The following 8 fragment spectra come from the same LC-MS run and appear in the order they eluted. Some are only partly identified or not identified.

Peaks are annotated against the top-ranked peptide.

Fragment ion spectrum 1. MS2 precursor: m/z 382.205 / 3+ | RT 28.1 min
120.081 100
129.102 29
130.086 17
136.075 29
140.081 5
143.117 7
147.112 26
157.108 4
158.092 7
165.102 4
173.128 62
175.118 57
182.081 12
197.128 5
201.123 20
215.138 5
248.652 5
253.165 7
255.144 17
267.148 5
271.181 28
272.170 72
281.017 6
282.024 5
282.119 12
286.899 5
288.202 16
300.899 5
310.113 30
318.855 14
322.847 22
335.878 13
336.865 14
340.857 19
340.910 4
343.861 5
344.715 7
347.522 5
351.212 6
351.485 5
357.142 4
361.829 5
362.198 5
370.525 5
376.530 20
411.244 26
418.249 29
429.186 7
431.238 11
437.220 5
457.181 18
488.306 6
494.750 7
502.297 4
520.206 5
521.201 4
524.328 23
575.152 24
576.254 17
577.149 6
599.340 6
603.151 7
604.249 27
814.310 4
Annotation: y1 +R (175.118) | y2 +P (272.170) | y4++ +IR (271.181) | y5++ +F (344.715) | y6++ +F (418.249) | b2 +(+57.02)-DH (310.113) | b3 +F (457.181) | b4 +F (604.249) | b6++ +IR (437.220) | y1-H2O (157.108) | y1-NH3 (158.092) | y2-NH3 (255.144) | y3-NH3 (411.244) | y4-NH3 (524.328) | a2 (282.119) | a3 (429.186) | a4 (576.254) | p-NH3+++ (376.530) | imm(F) (120.081)
Sequence: (+57.02)-DHFFIRPR, 65%; DH(+57.02)FFIRPR, 5%
Localization is not certain.
Precursor neutral mass: 1143.593 Da

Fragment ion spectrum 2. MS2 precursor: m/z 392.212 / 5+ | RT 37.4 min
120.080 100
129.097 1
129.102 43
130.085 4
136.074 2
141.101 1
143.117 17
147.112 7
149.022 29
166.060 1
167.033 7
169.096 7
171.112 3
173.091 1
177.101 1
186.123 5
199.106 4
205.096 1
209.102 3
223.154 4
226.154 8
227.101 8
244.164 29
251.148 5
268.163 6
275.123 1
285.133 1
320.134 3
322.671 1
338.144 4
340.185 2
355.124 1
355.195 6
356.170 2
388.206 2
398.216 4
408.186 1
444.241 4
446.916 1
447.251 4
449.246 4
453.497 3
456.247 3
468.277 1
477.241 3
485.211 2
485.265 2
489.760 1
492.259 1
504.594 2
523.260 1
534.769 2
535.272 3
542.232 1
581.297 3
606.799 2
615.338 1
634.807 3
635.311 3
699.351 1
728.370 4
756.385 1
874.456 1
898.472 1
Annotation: y1 +K (147.112) | y2 +P (244.164) | y4 +AE (444.241) | y5 +H (581.297) | y6 +F (728.370) | y8++ +HI (489.760) | y12++ (756.385) | y12+++ (504.594) | b2 +FG (205.096) | b10++ (615.338) | y1-H2O (129.102) | y1-NH3 (130.085) | y2-H2O (226.154) | y3-H2O (355.195) | y6-NH3++ (356.170) | y11-NH3++ (699.351) | a2 (177.101) | GI-CO internal (143.117) | GI internal (171.112) | PE-CO internal (199.106) | HA internal (209.102) | HI-CO internal (223.154) | PE internal (227.101) | HI internal (251.148) | FH internal (285.133) | HAE-H2O internal (320.134) | HAE internal (338.144) | PEI internal (340.185) | HIF internal (398.216) | IKPE internal (468.277) | FHAE internal (485.211) | HIFH internal (535.272) | imm(F) (120.080)
Sequence: FGIKPEIH(+57.02)HIFHAEPK, 25%; FGIKPE(+57.02)IHHIFHAEPK, 5%
Localization is not certain.
Precursor neutral mass: 1956.024 Da

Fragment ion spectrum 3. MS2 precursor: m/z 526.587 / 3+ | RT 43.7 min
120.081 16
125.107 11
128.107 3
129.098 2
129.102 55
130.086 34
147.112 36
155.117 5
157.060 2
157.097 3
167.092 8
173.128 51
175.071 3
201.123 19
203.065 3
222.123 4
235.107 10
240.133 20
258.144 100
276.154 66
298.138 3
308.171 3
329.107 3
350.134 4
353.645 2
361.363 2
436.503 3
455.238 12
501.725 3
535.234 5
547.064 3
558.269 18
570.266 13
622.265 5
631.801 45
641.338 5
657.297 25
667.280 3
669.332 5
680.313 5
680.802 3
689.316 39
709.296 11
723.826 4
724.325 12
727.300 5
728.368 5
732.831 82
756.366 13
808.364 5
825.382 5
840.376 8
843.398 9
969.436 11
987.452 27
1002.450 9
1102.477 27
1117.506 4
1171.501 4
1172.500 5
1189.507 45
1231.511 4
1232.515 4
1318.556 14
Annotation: y1 +K (147.112) | y2 +E (276.154) | y5 +GSD (535.234) | y6 +S (622.265) | y7 +S (709.296) | y8 +V (808.364) | y9 +H(+57.02) (1002.450) | y9++ (501.725) | y10++ +L (558.269) | y11++ +F (631.801) | y12++ +D (689.316) | y13++ +S (732.831) | b2 +LS (201.123) | y1-H2O (129.102) | y1-NH3 (130.086) | y2-H2O (258.144) | y12-H2O++ (680.313) | y12-NH3++ (680.802) | y13-H2O++ (723.826) | b3-H2O (298.138) | a2 (173.128) | SS-H2O internal (157.060) | SS internal (175.071) | SD internal (203.065) | LH(+57.02) internal (308.171) | SDF internal (350.134) | FLH(+57.02) internal (455.238) | DFLH(+57.02) internal (570.266) | imm(F) (120.081)
Sequence: LSDFLH(+57.02)VSSGSDEK, 90%
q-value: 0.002
Source protein: Dolichyl-diphosphooligosaccharide--protein glycosyltransferase subunit 1 (OST1, P41543)
Location: 345-358
Taxon: Saccharomyces cerevisiae
Precursor neutral mass: 1576.739 Da

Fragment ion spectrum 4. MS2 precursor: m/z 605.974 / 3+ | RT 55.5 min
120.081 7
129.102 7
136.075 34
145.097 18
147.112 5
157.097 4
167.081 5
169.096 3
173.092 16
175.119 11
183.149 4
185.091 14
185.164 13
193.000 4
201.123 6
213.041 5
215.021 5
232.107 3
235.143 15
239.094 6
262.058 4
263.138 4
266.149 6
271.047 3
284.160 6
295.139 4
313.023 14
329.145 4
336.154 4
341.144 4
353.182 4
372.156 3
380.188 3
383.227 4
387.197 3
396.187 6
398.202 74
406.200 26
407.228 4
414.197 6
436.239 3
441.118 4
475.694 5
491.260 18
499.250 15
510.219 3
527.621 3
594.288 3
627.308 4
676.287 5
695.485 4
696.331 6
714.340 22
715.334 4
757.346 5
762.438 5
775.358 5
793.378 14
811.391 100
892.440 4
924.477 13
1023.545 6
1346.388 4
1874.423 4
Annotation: y1 +K (147.112) | y4 +PD(-18.01)G (398.202) | y5 +T (499.250) | y6 +Q (627.308) | y7 +S (714.340) | y8 +P (811.391) | y8++ (406.200) | y9 +L (924.477) | y10 +V (1023.545) | b2 +TA (173.092) | b3 +Y (336.154) | b5 +SS (510.219) | b8 +PSV (793.378) | b9 +V (892.440) | y1-H2O (129.102) | y4-H2O (380.188) | y7-H2O (696.331) | b7-H2O (676.287) | b8-H2O (775.358) | a2 (145.097) | SP-CO internal (157.097) | SP-H2O internal (167.081) | SP internal (185.091) | PSV-H2O internal (266.149) | PSV internal (284.160) | PSVV internal (383.227) | PSQT internal (414.197) | imm(Y) (136.075)
Sequence: TAYSSPSVVLPSQTPD(-18.01)GK, 85%
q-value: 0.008
Source protein: Dolichyl-diphosphooligosaccharide--protein glycosyltransferase subunit STT3 (STT3, P39007)
Location: 472-489
Taxon: Saccharomyces cerevisiae
Precursor neutral mass: 1814.900 Da

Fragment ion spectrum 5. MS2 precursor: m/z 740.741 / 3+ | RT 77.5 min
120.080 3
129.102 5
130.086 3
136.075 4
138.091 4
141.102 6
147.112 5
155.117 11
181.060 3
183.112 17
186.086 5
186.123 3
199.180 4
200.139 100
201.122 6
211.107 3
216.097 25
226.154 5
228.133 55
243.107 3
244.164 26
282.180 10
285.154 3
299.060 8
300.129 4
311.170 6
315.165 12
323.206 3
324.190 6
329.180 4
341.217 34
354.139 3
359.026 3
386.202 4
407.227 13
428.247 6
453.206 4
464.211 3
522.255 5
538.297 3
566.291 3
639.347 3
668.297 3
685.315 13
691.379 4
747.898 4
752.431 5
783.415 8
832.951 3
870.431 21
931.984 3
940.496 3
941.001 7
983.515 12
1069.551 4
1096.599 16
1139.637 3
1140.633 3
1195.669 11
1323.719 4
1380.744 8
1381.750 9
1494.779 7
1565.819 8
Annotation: y1 +K (147.112) | y2 +P (244.164) | y3 +Y (407.227) | y4 +D (522.255) | y5 +Y (685.315) | y6 +K(+57.02) (870.431) | y7 +I (983.515) | y8 +L (1096.599) | y9 +V (1195.669) | y10 +Q (1323.719) | y11 +G (1380.744) | y12 +N (1494.779) | y12++ (747.898) | y13 +A (1565.819) | y13++ (783.415) | y14++ +V (832.951) | y16++ +SQ (940.496) | b2 +NL (228.133) | b3 +I (341.217) | b4 +S (428.247) | y1-H2O (129.102) | y1-NH3 (130.086) | y2-H2O (226.154) | y16-NH3++ (931.984) | b2-NH3 (211.107) | b3-H2O (323.206) | b3-NH3 (324.190) | b5-H2O (538.297) | a2 (200.139) | IS-H2O internal (183.112) | AN internal (186.086) | IS internal (201.122) | SQ internal (216.097) | ANG internal (243.107) | VAN internal (285.154) | NGQ internal (300.129) | ISQ-H2O internal (311.170) | SQV internal (315.165) | ISQ internal (329.180) | SQVA internal (386.202) | K(+57.02)YD internal (464.211) | imm(Y) (136.075) | y16++ isotope (941.001) | y11 isotope (1381.750)
Sequence: NLISQVANGQVLIK(+57.02)YDYPK, 90%
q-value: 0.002
Source protein: Dolichyl-diphosphooligosaccharide--protein glycosyltransferase subunit 1 (OST1, P41543)
Location: 425-443
Taxon: Saccharomyces cerevisiae
Precursor neutral mass: 2219.201 Da

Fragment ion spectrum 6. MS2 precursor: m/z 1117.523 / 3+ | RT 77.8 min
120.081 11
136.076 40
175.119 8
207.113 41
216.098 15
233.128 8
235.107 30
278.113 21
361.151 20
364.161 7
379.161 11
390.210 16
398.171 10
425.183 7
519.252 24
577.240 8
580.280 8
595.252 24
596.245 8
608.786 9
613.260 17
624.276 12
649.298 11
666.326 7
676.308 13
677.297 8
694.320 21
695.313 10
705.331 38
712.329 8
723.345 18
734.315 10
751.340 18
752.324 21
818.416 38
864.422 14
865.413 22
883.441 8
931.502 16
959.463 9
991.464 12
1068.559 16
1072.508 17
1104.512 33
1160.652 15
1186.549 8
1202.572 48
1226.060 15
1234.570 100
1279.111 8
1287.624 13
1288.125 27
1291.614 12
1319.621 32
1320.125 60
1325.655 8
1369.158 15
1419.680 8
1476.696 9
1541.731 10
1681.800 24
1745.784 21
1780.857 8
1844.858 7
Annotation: y1 +R (175.119) | y3 +TN (390.210) | y4 +E (519.252) | y5 +W (705.331) | y6 +L (818.416) | y7 +L (931.502) | y8 +H (1068.559) | y10 +EQ (1325.655) | y12 +SE (1541.731) | y14 +GM(+15.99) (1745.784) | y15 +V (1844.858) | y16++ +H (991.464) | y18++ +PE (1104.512) | y20++ +PY (1234.570) | y22++ +GI (1319.621) | y23++ +V (1369.158) | y24++ +T (1419.680) | y25++ +N (1476.696) | b2 +SF (235.107) | b3 +Y (398.171) | b5 +NT (613.260) | b6 +V (712.329) | y14-CH4SO (1681.800) | y15-CH4SO (1780.857) | y16-CH4SO++ (959.463) | y18-CH4SO++ (1072.508) | y20-CH4SO++ (1202.572) | y20-NH3++ (1226.060) | y22-CH4SO++ (1287.624) | b5-H2O (595.252) | b6-H2O (694.320) | b7-H2O (751.340) | b7-NH3 (752.324) | b8-H2O (864.422) | b8-NH3 (865.413) | a2 (207.113) | NT internal (216.098) | YN internal (278.113) | YNT-H2O internal (361.151) | PEH internal (364.161) | YNT internal (379.161) | FYN internal (425.183) | PYPEH internal (624.276) | PYPEHV internal (723.345) | imm(F) (120.081) | imm(Y) (136.076) | y22-CH4SO++ isotope (1288.125) | y22++ isotope (1320.125)
Sequence: SFYNTVGIPYPEHVGM(+15.99)SEEQHLLWETNR selected as M+1, 99%
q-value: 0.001
Source protein: Dolichyl-diphosphooligosaccharide--protein glycosyltransferase subunit 1 (OST1, P41543)
Location: 135-162
Taxon: Saccharomyces cerevisiae
Precursor neutral mass: 3349.547 Da (M+1 peak)

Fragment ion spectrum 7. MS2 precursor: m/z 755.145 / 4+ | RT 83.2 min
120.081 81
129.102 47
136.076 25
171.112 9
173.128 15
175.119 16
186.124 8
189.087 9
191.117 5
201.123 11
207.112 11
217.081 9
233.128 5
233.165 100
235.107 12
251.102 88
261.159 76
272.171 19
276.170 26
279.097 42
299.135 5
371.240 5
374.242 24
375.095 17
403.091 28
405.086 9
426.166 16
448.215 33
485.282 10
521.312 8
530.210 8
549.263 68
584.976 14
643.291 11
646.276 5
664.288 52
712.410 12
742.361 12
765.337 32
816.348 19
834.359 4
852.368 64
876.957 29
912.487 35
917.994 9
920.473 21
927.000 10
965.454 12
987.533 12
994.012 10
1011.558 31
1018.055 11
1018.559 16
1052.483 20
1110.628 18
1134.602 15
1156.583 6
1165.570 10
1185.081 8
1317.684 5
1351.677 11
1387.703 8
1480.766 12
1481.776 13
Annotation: y1 +R (175.119) | y4 +GSE (448.215) | y5 +T (549.263) | y6 +D (664.288) | y7 +T (765.337) | y8 +S (852.368) | y9 +I (965.454) | y10 +S (1052.483) | y11 +I (1165.570) | y13 +SV (1351.677) | y22++ (1156.583) | b2 +LF (261.159) | b3 +I (374.242) | b4 +F (521.312) | b16++ (927.000) | y6-H2O (646.276) | y8-H2O (834.359) | b8-NH3 (987.533) | b16-H2O++ (917.994) | b18-H2O++ (1018.055) | a2 (233.165) | SI-CO internal (173.128) | ST internal (189.087) | SI internal (201.123) | TD internal (217.081) | PNS internal (299.135) | imm(F) (120.081) | b18-H2O++ isotope (1018.559)
Sequence: LFIFK(+57.02)PNSPSILDHSVISISTDTGSER, 35%; LFIFKPNSPSILDH(+57.02)SVISISTDTGSER, 30%; LFIFKPNSPSILD(+57.02)HSVISISTDTGSER, 5%
Localization is not certain.
Precursor neutral mass: 3016.551 Da

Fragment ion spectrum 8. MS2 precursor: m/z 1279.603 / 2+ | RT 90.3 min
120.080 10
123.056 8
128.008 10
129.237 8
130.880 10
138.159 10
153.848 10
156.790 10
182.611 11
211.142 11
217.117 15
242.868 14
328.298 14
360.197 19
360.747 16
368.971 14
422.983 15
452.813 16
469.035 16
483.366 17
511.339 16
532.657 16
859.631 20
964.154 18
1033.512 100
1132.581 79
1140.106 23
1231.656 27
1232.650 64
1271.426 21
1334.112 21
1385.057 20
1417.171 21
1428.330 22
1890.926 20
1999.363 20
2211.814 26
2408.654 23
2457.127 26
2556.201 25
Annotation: y3 +NAR (360.197) | y9 (1033.512) | y10 +V (1132.581) | y11 +V (1231.656) | y18-NH3 (1890.926) | imm(F) (120.080) | y11 isotope (1232.650)
Sequence: C(+57.02)N(+0.98)SWTSGSQGFLVVGFQNLNNAR selected as M+1, 50%; C(+57.02)NSWTSGSQ(+0.98)GFLVVGFQNLNNAR selected as M+1, 5%
Precursor neutral mass: 2557.191 Da (M+1 peak)

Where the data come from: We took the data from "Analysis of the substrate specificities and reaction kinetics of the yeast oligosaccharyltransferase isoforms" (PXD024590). The analysed material came from Saccharomyces cerevisiae. The sample: strain: BY4742 derivative; material: purified oligosaccharyltransferase complex; genotype: OST3 complex only (ost6 deletion, OST3 overexpression, OST4-1D4 tag); extract: tryptic peptides, EndoH deglycosylated. The enzyme used for digestion was trypsin. The peptide ions were fragmented by HCD; the mass spectrometer was Q Exactive.